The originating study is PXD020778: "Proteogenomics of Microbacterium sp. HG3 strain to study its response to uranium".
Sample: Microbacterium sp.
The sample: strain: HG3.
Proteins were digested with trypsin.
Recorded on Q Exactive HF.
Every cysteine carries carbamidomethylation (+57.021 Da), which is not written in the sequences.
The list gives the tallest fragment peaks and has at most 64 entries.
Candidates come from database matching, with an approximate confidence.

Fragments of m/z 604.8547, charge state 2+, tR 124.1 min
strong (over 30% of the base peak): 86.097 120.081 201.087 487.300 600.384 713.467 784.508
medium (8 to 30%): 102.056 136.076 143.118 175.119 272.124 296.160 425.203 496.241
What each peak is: L/I immonium (86.097), E immonium (102.056), y1 (175.119), internal AE (201.087), internal AEA (272.124), b3 (296.160), b4 (425.203), y5 (487.300), b5 (496.241), y6 (600.384), y7 (713.467), y8 (784.508)
Interpretation: [Gln->pyro-Glu]-QIAEALLAVAAR (near certain)
Mass error: +2.0 ppm
Share of listed intensity explained: 89%
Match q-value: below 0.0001
Neutral mass: 1207.695 Da
Order not fixed by the main ion series: Q1-A3, A8-A11